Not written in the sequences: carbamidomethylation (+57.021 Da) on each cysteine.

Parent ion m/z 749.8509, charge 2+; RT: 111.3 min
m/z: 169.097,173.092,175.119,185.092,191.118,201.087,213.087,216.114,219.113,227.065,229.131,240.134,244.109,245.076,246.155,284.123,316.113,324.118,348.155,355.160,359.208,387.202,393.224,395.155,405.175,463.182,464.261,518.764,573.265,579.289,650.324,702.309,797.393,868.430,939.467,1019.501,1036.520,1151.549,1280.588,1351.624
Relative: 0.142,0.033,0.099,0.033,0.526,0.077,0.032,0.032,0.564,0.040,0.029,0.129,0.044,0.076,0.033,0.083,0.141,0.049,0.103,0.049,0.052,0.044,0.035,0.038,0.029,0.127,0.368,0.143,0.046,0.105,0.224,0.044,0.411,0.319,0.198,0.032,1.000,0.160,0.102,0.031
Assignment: FAEDPAAFADAFAR - firm
Elemental formula: C69H95N17O21 | Precursor mass error: -1.1 ppm | Cleavages seen: 13 of 13 | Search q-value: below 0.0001 | Protein match: Catalase-peroxidase (katG, Q5LLG6) | Stretches of unproven order: none
Fragment matches: y1 175.119 | y2 246.155 | y3 393.224 | y4 464.261 | y5 579.289 | y6 650.324 | y7 797.393 | y8 868.430 | y9 939.467 | y10 1036.520 | y10++ 518.764 | y11 1151.549 | y12 1280.588 | y13 1351.624 | b2 219.113 | b3 348.155 | b4 463.182 | b7 702.309 | y2-NH3 229.131 | y10-NH3 1019.501 | a2 191.118 | internal PA 169.097 | internal AE-CO 173.092 | internal DP-CO 185.092 | internal AE 201.087 | internal DP 213.087 | internal ED-H2O 227.065 | internal PAA 240.134 | internal ED 245.076 | internal DPA 284.123 | internal AED 316.113 | internal DPAA 355.160 | internal PAAF 387.202 | internal AFAD 405.175 | internal PAAFAD 573.265

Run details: Species in the dataset: Alteromonas macleodii and Ruegeria pomeroyi DSS-3. Experimental condition: strain: DSS-3; material: cells; medium: acetate. Cleaved with trypsin. Spectra were acquired on Orbitrap Fusion.